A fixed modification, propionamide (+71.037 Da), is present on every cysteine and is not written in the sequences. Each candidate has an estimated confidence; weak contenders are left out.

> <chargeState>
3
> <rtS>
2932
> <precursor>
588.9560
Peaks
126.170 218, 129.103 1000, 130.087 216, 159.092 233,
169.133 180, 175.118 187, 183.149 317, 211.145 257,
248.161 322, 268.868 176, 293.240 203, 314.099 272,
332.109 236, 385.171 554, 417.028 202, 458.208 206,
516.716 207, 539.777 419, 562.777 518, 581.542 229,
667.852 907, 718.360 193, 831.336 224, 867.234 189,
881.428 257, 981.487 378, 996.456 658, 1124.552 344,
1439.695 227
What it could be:
* ESDVPLKN[+0.9840]EEFEVTK (fairly high)
Modified residues: deamidation on N8
Formula: C77H121N17O30
Monoisotopic mass: 1763.8465 Da
Error: -0.2 ppm
Explained intensity: 50%
Bond coverage: 6 of 14
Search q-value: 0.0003
Observed mass: 1763.846 Da
Assigned peaks: 129.103 is y1-18, 667.852 is y11^2, 996.456 is y8, 562.777 is y9^2, 1124.552 is y9, 248.161 is y2, 314.099 is b3-18, 881.428 is y7, 332.109 is b3, 130.087 is y1-17

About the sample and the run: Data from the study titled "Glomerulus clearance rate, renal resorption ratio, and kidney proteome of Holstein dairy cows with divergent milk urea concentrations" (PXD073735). Sample source (organism): Bos taurus. Enzymatic digestion was performed using trypsin. For these measurements the instrument was Q Exactive HF.